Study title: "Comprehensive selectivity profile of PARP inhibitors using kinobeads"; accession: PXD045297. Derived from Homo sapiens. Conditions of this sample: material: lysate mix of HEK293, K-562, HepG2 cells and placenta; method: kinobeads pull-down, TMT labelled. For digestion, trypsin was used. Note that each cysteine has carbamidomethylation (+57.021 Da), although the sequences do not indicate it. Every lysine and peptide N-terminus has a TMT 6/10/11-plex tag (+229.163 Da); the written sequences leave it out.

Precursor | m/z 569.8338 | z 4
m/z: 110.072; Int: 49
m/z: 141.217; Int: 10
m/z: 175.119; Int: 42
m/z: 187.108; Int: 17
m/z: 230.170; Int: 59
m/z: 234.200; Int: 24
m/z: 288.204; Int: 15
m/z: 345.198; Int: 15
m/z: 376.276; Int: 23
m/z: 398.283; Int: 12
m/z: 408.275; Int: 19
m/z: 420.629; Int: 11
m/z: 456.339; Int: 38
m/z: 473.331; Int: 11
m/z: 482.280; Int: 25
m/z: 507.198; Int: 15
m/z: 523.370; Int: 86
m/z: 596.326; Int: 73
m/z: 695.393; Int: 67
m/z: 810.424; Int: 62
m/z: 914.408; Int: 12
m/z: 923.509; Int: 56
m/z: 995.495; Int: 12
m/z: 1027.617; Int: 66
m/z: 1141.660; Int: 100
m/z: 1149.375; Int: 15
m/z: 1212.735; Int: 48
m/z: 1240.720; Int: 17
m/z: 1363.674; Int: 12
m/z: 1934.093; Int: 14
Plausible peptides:
- DIKPDNVLLDVNGHIR: firm, 99%
PTMs: only the fixed ones | Molecular formula: C95[13C]8H172N26[15N]2O29 | Mass error: +0.3 ppm | Bond coverage: 12 of 15 | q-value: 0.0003 | Protein match: Serine/threonine-protein kinase MRCK beta (CDC42BPB, Q9Y5S2) | Residues the ladder does not order: I2-K3, P4-D5, G13-H14
Interpreted peaks:
y_1 175.119
y_2 288.204
y_4 482.280
y_5 596.326
y_6 695.393
y_7 810.424
y_8 923.509
b_1 345.198
b_3++ 408.275
b_5 1027.617
b_6 1141.660
b_7 1240.720
a_7 1212.735
imm(H) 110.072
intact tag 230.170